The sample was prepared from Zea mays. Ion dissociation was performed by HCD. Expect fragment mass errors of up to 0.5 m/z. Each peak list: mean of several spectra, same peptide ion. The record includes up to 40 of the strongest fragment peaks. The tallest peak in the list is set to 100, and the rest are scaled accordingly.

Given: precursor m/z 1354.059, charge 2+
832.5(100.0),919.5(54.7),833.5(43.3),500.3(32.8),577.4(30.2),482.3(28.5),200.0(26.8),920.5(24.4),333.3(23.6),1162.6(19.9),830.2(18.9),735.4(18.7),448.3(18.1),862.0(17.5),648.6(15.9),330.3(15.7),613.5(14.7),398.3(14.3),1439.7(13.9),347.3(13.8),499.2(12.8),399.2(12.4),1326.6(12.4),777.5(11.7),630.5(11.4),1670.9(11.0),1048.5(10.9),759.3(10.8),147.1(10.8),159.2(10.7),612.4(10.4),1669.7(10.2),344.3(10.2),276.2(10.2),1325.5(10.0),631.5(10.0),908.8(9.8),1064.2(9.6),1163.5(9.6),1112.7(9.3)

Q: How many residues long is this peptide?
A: The peptide is 23 residues long.

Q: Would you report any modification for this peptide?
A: Yes, the peptide is modified: carbamidomethylation on C9.

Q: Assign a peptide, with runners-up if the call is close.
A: QAFSTLETC(cam)DDNYNESPSAEDWK
P(correct): 99%
Runners-up: none in contention

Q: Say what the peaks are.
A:
147.1 y1
159.2 imm. W
330.3 b3-NH3
333.3 y2
347.3 b3
448.3 y3
577.4 y4
630.5 b6-H2O
648.6 b6 or y5
735.4 y6
759.3 b7-H2O
777.5 b7
832.5 y7
833.5 y7 13C
919.5 y8
920.5 y8 13C
1048.5 y9
1162.6 y10
1163.5 y10 13C
1439.7 y12
1669.7 y14
1670.9 y14 13C